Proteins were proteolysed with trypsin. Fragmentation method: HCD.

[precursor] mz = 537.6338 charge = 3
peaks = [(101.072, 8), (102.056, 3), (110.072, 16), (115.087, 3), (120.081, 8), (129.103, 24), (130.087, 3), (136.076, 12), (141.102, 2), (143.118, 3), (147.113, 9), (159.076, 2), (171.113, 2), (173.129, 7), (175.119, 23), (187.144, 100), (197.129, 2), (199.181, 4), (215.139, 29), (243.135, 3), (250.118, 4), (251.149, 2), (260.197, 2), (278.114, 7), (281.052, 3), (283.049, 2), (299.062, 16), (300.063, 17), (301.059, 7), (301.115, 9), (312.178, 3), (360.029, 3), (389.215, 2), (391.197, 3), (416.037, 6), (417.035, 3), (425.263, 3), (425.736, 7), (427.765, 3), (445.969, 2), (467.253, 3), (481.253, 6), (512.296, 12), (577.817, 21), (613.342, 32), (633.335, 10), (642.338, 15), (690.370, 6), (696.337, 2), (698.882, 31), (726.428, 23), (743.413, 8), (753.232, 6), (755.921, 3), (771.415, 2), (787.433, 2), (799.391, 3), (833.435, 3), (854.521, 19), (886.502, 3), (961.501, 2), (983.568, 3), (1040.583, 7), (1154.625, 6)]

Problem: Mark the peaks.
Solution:
y1 +R	175.119
y2 +H	312.178
y3 +L	425.263
y4 +S	512.296
y5 +T	613.342
y6 +I	726.428
y7 +K	854.521
y7²⁺	427.765
y8 +E	983.568
y9 +G	1040.583
y10 +N	1154.625
y10²⁺	577.817
y11²⁺ +E	642.338
y12²⁺ +I	698.882
b2 +TL	215.139
y11-H2O²⁺	633.335
y12-NH3²⁺	690.370
b2-H2O	197.129
a2	187.144
int(IE)	243.135
int(LH)	251.149
int(ENG)	301.115
immonium E	102.056
immonium H	110.072

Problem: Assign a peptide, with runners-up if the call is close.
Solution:
1) TLIENGEKITSLHR: secure, 99%

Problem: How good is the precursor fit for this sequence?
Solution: The expected m/z is 537.6335, making the error +0.5 ppm.